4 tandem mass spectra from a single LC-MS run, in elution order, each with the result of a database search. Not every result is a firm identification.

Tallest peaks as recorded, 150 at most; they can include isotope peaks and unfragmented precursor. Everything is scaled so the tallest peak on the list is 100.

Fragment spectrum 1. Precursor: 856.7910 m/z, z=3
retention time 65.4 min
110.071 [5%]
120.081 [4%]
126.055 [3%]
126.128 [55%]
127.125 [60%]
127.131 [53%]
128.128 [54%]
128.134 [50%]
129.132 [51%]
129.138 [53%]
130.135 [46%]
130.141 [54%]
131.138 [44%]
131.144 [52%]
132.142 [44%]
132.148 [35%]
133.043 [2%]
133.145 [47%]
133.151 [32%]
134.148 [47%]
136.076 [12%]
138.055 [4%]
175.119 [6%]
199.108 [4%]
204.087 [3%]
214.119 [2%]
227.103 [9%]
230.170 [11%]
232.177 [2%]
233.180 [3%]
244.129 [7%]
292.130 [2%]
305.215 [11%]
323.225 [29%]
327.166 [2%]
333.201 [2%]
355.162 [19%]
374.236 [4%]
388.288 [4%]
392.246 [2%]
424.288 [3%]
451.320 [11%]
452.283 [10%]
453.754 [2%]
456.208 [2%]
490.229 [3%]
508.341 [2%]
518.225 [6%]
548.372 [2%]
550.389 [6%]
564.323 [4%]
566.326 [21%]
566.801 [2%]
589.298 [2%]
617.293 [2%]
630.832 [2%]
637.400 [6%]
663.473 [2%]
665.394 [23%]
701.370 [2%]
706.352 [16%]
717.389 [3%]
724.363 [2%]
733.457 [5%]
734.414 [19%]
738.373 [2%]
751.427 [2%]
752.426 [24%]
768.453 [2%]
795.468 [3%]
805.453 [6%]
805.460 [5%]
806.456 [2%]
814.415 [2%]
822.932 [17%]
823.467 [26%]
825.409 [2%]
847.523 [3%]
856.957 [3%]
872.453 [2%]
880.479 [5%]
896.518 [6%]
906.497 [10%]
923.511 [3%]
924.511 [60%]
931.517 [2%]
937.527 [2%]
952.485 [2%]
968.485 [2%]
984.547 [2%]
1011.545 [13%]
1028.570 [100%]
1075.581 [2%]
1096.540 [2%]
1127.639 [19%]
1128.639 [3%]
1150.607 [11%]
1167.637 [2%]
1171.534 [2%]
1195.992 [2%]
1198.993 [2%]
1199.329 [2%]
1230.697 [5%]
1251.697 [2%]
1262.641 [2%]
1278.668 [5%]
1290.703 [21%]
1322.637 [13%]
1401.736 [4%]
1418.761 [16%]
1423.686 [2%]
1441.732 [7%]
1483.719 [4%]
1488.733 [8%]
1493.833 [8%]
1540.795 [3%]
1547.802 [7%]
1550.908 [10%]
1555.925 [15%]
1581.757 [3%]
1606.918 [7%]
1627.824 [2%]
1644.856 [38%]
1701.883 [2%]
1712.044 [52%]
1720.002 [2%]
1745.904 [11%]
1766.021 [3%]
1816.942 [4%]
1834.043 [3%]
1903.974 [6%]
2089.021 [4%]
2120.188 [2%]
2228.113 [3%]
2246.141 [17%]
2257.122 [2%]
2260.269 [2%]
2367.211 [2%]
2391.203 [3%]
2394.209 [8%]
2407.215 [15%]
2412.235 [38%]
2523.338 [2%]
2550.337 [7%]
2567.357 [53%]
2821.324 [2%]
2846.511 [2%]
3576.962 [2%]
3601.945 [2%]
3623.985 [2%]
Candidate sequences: no confident match
Precursor neutral mass: 2567.351 Da

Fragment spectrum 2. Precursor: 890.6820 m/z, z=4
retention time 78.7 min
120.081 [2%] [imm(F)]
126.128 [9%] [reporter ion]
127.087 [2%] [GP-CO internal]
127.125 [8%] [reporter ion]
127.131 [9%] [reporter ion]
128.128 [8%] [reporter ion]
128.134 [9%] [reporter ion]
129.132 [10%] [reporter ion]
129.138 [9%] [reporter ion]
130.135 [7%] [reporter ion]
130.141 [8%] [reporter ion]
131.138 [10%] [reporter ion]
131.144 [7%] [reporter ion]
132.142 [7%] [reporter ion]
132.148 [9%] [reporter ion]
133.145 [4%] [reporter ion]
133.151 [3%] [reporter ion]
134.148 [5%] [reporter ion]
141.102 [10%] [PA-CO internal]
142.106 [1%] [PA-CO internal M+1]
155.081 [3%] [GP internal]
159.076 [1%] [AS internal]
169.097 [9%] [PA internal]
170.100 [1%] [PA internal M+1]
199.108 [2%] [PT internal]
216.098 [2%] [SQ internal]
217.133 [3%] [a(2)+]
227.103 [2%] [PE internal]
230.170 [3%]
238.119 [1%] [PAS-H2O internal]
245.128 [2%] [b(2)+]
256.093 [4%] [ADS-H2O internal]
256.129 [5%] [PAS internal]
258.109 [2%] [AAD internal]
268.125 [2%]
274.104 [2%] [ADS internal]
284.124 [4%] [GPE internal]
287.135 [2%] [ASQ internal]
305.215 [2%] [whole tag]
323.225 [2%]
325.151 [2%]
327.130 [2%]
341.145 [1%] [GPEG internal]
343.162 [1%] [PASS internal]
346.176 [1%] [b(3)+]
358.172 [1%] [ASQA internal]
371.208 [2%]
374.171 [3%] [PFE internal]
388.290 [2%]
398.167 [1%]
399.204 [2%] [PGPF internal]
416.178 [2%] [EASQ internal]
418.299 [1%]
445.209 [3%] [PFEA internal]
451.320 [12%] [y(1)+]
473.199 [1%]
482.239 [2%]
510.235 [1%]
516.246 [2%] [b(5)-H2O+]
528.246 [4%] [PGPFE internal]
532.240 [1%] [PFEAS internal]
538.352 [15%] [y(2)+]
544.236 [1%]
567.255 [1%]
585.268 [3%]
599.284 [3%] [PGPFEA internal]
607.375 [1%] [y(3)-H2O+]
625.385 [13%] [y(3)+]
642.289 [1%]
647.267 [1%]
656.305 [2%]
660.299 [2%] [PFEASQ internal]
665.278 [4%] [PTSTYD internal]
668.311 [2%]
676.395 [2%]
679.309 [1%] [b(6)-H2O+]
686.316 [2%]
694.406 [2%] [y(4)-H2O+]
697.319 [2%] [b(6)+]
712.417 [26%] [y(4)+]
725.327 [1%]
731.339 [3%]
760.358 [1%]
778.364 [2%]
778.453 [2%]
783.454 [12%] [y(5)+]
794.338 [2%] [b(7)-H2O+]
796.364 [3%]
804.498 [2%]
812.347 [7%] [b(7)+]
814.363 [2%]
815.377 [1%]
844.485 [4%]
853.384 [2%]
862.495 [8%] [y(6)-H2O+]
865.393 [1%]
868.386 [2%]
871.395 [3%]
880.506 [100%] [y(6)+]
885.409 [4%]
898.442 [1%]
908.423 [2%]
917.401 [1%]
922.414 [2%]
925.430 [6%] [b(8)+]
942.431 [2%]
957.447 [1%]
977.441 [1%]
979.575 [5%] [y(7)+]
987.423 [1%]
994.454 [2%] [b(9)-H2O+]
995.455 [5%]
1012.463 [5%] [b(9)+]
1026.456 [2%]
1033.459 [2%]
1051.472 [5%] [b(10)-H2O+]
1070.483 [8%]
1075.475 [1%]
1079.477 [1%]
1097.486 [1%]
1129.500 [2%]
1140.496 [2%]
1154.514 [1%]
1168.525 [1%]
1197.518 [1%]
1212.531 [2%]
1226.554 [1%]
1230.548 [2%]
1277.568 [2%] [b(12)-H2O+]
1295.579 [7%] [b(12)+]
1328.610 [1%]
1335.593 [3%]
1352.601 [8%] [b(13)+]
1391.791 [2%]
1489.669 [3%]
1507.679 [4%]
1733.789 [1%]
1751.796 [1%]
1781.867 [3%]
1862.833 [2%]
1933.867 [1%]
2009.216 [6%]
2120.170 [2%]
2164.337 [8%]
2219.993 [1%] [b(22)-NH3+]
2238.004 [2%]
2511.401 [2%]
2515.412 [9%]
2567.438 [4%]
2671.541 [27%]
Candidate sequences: {"FPTSTYDLSGPEGPGPFEASQAADSAVPASSSK(tmtpro)": "90%"}
Theoretical neutral mass: 3558.6963 Da | Precursor mass error: +0.7 ppm | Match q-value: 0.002 | Precursor neutral mass: 3558.699 Da

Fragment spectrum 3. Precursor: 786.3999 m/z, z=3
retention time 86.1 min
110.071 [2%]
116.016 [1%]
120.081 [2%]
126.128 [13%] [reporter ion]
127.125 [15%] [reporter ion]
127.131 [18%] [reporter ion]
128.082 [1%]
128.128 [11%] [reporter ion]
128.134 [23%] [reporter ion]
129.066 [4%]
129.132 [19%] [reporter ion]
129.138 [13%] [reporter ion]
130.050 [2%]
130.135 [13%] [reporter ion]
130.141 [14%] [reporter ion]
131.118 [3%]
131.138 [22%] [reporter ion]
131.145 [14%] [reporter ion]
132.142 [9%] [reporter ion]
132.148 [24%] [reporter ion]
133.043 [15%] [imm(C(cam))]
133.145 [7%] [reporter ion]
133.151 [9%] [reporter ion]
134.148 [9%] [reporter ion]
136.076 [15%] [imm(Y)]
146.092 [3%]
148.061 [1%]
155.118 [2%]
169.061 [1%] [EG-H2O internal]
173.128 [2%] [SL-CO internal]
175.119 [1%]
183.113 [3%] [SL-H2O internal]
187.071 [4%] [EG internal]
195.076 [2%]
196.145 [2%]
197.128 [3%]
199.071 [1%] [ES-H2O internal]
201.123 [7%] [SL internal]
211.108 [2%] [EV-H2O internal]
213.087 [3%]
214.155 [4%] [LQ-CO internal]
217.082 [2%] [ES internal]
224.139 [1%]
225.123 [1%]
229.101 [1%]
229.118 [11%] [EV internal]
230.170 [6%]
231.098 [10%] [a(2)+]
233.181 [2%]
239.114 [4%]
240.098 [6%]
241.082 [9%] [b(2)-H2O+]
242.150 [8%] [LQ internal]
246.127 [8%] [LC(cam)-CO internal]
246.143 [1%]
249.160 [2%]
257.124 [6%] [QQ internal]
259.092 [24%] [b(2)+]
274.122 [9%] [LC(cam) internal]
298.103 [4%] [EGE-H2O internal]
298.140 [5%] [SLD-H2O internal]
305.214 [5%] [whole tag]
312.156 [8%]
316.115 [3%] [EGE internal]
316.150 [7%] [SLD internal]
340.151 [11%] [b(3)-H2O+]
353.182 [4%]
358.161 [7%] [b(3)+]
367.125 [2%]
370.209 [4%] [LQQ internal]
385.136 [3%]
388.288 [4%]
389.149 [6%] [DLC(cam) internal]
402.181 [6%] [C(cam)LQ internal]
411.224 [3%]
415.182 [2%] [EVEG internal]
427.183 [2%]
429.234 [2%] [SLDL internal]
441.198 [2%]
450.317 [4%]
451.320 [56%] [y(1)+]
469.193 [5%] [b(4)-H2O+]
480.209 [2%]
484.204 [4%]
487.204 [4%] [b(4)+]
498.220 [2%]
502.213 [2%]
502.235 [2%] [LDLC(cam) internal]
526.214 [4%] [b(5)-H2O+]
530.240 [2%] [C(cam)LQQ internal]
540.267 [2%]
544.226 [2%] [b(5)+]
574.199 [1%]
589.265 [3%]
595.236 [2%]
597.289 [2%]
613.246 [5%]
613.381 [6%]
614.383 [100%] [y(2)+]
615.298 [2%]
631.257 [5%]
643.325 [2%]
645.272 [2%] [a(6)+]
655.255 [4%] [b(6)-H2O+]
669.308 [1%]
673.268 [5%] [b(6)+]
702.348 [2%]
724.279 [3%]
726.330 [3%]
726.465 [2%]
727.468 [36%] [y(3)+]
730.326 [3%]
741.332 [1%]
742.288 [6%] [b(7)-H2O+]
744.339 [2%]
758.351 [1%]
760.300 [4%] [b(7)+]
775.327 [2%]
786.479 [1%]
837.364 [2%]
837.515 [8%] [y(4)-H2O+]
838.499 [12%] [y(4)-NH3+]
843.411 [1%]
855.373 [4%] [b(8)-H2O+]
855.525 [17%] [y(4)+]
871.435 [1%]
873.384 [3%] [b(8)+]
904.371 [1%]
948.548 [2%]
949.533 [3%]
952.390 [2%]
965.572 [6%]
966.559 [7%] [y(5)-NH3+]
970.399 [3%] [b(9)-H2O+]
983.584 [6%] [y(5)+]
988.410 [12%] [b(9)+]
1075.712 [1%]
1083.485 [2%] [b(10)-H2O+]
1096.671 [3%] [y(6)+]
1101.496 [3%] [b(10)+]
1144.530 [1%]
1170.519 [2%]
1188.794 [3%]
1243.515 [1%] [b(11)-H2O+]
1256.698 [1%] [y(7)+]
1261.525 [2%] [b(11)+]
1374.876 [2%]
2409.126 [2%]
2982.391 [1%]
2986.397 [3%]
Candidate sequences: {"EEVEGESLDLC(cam)LQQLYK(tmtpro)": "99%"}
Theoretical neutral mass: 2356.1793 Da | Precursor mass error: -0.6 ppm | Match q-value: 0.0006 | Precursor neutral mass: 2356.178 Da

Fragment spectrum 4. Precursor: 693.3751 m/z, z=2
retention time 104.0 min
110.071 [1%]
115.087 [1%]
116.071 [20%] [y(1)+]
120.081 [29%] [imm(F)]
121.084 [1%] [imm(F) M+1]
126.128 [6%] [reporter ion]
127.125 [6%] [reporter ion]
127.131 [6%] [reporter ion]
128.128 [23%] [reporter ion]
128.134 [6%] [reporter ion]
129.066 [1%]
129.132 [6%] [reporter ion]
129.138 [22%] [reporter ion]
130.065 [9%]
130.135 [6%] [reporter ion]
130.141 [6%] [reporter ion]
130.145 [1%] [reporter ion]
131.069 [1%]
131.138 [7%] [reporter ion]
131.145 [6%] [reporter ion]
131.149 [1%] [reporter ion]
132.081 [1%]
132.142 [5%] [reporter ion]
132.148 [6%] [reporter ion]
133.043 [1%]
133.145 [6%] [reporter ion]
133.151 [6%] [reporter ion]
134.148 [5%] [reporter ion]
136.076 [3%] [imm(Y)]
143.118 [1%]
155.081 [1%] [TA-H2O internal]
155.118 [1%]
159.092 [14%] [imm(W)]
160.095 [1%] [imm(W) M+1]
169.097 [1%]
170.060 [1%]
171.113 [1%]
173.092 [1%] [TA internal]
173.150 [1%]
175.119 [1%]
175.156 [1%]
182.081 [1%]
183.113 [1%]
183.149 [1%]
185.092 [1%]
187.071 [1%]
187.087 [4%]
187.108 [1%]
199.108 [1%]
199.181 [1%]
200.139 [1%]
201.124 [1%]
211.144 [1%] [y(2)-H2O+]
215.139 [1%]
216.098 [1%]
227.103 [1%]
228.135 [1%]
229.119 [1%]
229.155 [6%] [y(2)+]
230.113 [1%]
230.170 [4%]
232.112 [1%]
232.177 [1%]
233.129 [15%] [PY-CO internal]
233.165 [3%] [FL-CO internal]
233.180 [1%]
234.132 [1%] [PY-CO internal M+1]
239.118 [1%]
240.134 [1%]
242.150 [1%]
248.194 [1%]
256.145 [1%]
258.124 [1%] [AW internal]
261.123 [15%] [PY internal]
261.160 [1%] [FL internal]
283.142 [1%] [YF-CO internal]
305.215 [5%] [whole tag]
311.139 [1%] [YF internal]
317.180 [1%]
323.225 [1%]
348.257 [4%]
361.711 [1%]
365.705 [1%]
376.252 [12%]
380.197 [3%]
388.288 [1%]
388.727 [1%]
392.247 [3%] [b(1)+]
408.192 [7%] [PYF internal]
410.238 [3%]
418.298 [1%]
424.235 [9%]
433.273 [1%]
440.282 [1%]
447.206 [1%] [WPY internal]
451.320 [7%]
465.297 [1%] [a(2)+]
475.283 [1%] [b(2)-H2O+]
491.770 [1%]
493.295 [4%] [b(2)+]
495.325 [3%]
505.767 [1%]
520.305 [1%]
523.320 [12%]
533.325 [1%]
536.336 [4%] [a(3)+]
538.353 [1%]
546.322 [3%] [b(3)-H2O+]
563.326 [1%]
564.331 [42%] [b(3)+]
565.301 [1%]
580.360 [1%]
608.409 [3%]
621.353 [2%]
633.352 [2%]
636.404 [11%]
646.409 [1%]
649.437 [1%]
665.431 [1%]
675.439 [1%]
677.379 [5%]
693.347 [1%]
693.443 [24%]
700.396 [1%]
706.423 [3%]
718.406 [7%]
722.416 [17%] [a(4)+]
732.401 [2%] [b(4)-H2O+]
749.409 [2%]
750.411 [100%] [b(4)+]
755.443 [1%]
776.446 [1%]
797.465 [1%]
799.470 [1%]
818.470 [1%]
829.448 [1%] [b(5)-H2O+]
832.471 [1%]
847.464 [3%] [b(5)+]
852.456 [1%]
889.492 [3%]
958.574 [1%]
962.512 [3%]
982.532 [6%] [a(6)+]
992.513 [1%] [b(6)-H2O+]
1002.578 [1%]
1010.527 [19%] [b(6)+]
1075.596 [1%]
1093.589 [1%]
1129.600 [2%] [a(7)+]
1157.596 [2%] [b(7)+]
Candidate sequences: {"(tmtpro)-STAWPYFLP": "99%"}
Theoretical neutral mass: 1384.7352 Da | Precursor mass error: +0.3 ppm | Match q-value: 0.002 | Precursor neutral mass: 1384.736 Da | Cleavage: one end was not made by the enzyme

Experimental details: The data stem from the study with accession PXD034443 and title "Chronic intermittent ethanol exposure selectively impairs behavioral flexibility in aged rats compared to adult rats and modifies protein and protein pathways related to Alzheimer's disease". The sample was prepared from Rattus norvegicus. Recorded for this sample: material: hippocampus; time: young adult (8 weeks old at start); tmt mix: ethanol gavage and water gavage rats; fraction: 14. The protease here was trypsin. The mass spectrometer used for acquisition was Q Exactive HF.